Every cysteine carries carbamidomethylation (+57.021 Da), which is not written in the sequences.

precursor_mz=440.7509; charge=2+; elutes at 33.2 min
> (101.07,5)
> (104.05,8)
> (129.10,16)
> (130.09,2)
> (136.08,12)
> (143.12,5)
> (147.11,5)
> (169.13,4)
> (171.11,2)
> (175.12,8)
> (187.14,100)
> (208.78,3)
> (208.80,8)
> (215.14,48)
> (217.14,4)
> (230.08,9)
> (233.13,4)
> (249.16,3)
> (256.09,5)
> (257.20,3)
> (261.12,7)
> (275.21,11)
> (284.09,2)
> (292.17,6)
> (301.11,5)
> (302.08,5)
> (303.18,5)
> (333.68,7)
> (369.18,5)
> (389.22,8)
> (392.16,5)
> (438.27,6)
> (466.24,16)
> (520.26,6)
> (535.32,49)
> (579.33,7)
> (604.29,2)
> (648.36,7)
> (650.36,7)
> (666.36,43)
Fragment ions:
187.14 → a2
535.32 → y4
215.14 → b2
666.36 → y5
129.10 → y1-H2O
136.08 → immonium Y
275.21 → y2
389.22 → int. PYK
104.05 → immonium M
261.12 → int. PY
333.68 → y5++
292.17 → int. YK
438.27 → y3
520.26 → int. MPYK
147.11 → y1
392.16 → int. MPY
233.13 → int. PY-CO
257.20 → y2-H2O
130.09 → y1-NH3
Top candidate: TLMPYKK, very high, 99%
Molecular formula: C41H69N9O10S
Precursor mass error: -1.8 ppm
Share of listed intensity explained: 75%
Bond coverage: 5 of 6
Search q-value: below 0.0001
Order not shown by the fragments: T1-L2
Further peaks fit a co-eluting peptide: DNALYQR, charge 2, m/z 440.22; its peaks: y1 175.12, b2 230.08, b3 301.11, y2 303.18, y3 466.24, y4 579.33, y5 650.36

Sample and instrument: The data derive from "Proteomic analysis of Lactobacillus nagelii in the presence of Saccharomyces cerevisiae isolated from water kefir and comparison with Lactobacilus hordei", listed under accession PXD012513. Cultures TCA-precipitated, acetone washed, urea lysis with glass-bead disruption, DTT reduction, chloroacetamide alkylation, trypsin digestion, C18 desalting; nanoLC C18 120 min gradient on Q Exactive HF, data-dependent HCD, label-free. Proteolytic enzyme: trypsin. Instrument: Q Exactive HF (fragmentation by HCD).